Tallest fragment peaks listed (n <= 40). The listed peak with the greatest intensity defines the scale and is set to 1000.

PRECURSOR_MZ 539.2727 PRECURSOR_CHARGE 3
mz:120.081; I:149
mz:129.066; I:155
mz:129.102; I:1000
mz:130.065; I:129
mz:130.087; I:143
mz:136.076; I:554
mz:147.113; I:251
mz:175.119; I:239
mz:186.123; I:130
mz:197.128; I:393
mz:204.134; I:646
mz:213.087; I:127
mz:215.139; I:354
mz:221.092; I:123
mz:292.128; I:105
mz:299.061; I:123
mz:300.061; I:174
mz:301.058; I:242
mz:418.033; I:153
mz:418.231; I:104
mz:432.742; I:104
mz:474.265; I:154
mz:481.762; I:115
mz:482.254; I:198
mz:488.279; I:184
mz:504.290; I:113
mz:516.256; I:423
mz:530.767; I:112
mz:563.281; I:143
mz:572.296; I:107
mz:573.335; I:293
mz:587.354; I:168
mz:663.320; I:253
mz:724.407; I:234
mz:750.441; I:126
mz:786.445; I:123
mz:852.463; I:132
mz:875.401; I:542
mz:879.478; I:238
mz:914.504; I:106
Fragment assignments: y1 at 175.119, y4 at 488.279, y5 at 587.354, y6 at 724.407, y7 at 852.463, y9^2+ at 572.296, y7-NH3^2+ at 418.231, y8-H2O^2+ at 481.762, y8-NH3^2+ at 482.254, a2 at 215.139, immonium Y at 136.076
Candidates:
1. EIETYQQHVEALR: 0.99
Bonds covered: 6 of 12
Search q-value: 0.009
Precursor neutral mass: 1614.796 Da
Order not shown by the fragments: E1-T4, Y5-Q6, E10-L12

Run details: The enzyme used for digestion was trypsin. Acquisition: HCD on Q Exactive.